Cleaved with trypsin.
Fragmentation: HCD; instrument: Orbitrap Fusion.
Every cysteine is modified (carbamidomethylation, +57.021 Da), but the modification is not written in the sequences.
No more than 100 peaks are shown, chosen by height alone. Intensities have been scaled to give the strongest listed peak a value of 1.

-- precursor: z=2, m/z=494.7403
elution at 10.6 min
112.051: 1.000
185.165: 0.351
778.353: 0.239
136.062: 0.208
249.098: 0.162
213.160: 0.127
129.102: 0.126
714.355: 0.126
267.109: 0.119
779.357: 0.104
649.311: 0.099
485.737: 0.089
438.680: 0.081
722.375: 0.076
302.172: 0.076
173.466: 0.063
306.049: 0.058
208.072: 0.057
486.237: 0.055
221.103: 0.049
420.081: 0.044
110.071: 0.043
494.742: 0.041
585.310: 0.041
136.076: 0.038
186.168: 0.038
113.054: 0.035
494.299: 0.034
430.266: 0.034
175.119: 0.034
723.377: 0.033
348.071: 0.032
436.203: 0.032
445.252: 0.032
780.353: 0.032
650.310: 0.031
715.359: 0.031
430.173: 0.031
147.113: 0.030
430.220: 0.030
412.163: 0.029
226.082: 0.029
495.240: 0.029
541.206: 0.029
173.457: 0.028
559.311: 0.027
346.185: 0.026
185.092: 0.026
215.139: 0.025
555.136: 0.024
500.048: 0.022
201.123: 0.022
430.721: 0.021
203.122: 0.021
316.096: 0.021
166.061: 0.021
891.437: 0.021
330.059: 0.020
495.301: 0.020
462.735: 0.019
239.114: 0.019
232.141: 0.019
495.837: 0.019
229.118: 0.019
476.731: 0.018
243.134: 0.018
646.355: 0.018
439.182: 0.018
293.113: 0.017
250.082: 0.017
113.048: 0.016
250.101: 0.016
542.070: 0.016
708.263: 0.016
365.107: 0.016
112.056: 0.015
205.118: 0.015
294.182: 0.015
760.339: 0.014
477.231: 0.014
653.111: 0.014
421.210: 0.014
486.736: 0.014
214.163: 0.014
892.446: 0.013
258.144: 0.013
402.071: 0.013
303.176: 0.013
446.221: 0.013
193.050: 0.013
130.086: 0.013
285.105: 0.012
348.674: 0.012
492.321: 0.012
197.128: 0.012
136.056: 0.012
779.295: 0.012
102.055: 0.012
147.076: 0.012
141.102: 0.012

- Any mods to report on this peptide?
  No, nothing to report.

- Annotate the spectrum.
  205.118 is y_2 +SV | 302.172 is y_3 +P | 430.266 is y_4 +K | 559.311 is y_5 +E | 722.375 is y_6 +Y | 430.220 is y_7^2 +H | 267.109 is b_2 +EH | 430.173 is b_3 +Y | 436.203 is b_7^2 | 421.210 is y_7-18^2 | 249.098 is b_2-18 | 412.163 is b_3-18 | 541.206 is b_4-18 | 102.055 is a_1 | 239.114 is a_2 | 485.737 is precursor-18^2 | 494.742 is precursor^2 | 110.071 is imm. H | 136.076 is imm. Y | 250.101 is b_2-18 iso1 | 303.176 is y_3 iso1 | 430.721 is y_7^2 iso1 | 486.237 is precursor-18^2 iso1 | 486.736 is precursor-18^2 iso2 | 495.240 is precursor^2 iso1 | 723.377 is y_6 iso1

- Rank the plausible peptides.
  EHYEKPSV [99%]

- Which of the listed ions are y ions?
  y2, y3, y4, y5, y6 and y7.